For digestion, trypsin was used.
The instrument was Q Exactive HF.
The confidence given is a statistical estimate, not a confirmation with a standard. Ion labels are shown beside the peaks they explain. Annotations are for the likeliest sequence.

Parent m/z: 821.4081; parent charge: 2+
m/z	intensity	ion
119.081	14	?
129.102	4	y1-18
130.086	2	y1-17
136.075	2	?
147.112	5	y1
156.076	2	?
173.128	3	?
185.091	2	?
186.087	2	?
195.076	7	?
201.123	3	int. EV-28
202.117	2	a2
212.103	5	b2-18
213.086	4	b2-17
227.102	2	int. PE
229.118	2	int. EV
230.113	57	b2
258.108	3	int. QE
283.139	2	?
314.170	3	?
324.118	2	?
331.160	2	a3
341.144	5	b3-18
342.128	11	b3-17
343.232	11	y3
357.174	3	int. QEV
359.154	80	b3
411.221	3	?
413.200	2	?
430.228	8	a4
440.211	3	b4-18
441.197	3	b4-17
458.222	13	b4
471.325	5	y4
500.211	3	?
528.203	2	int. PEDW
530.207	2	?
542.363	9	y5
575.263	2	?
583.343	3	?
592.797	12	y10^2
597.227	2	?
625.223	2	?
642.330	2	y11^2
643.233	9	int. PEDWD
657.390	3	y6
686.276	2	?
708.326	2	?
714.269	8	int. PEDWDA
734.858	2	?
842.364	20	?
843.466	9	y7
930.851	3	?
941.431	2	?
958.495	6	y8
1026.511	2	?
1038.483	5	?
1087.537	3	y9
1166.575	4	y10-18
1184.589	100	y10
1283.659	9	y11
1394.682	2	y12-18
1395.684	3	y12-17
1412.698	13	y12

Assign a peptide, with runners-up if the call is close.
TQEVPEDWDAKPVK
ID confidence: 99%
Not ruled out: none

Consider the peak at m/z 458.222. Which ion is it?
m/z 458.222, ion b4, the first 4 residues (TQEV), charge 1+.

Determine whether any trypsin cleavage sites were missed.
No, none.